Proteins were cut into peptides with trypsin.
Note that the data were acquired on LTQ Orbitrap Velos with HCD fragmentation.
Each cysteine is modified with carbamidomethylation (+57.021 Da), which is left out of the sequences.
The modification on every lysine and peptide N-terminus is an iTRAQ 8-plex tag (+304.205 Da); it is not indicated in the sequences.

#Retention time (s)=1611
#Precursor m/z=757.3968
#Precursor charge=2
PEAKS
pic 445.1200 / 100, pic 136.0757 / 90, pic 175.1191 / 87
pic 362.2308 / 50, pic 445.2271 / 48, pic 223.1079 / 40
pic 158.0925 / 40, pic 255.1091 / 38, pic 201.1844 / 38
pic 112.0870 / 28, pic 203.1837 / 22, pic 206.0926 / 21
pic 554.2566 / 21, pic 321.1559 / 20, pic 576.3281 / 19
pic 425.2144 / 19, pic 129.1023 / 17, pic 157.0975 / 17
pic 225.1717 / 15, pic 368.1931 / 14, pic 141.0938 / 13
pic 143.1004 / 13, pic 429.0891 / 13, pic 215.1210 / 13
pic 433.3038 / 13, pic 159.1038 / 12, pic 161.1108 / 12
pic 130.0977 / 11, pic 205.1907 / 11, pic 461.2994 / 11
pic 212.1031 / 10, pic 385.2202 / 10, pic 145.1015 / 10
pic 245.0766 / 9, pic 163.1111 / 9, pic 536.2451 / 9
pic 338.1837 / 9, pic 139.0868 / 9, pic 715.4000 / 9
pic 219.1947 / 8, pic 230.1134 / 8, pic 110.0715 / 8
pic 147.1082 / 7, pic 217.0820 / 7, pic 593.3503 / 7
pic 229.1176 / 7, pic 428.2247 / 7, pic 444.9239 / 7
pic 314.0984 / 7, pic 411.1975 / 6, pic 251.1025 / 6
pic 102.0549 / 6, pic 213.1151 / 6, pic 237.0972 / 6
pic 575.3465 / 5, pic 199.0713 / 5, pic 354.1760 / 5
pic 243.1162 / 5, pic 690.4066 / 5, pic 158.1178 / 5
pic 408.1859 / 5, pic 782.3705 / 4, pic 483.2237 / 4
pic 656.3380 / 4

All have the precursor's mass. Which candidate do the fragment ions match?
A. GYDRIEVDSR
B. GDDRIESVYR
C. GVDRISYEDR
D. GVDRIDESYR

Option: D; peptide: GVDRIDESYR.

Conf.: 99%
Peak annotations: 102.0549 (immonium E), 112.0870 (immonium R-NH3), 136.0757 (immonium Y), 158.0925 (y1-NH3), 175.1191 (y1), 321.1559 (y2-NH3), 338.1837 (y2), 362.2308 (b1), 385.2202 (DRI internal), 408.1859 (y3-NH3), 425.2144 (y3), 433.3038 (a2), 461.2994 (b2), 536.2451 (y4-H2O), 554.2566 (y4), 576.3281 (b3), 715.4000 (b4-NH3), 782.3705 (y6)